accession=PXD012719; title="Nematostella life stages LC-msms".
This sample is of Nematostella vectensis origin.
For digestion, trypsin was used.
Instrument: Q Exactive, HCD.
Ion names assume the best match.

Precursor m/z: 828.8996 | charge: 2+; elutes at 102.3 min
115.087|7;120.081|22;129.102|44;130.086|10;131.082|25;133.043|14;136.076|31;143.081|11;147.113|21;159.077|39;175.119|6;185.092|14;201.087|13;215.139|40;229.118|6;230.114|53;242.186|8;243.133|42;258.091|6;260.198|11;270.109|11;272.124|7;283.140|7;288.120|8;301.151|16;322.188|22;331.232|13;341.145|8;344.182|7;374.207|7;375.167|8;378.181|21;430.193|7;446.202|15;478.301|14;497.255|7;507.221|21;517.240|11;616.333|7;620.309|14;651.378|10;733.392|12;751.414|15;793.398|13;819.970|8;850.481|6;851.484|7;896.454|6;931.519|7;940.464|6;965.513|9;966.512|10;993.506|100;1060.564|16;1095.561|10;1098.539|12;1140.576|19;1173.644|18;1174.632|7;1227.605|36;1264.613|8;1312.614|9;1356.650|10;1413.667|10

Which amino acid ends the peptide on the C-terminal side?
Lysine, i.e. K.

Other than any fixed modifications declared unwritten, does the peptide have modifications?
Yes, it has carbamidomethylation on C13.

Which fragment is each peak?
y1 +K (147.11) | y3 +C(+57.02)A (378.18) | y4 +E (507.22) | y5 +L (620.31) | y6 +L (733.39) | y7 +Y (896.45) | y8 +P (993.51) | y8²⁺ (497.26) | y9 +F (1140.58) | y10 +S (1227.61) | y11 +E (1356.65) | b2 +SA (159.08) | b3 +A (230.11) | b4 +A (301.15) | b5 +E (430.19) | y1-H2O (129.10) | y1-NH3 (130.09) | b4-H2O (283.14) | a2 (131.08) | int. AA-CO (115.09) | int. AA (143.08) | int. AE (201.09) | int. LE-CO (215.14) | int. LE (243.13) | int. AES-H2O (270.11) | int. AAE (272.12) | int. AES (288.12) | int. PYL (374.21) | int. PYLLE (616.33) | F immonium (120.08) | C(cam) immonium (133.04) | Y immonium (136.08)

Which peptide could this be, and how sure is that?
SAAAESFPYLLEC(+57.02)AK
Certainty: 99%
Other possibilities: -

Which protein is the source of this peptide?
Importin-5 (NEMVEDRAFT_v1g235624, A7SKV7), residues 707 to 721.

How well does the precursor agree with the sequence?
The error is -1.1 ppm relative to the theoretical m/z of 828.9005.

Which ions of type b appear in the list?
b2, b3, b4 and b5.

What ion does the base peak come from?
The identity of the m/z 993.506 peak is y8: the last 8 residues (PYLLECAK), charge 1+.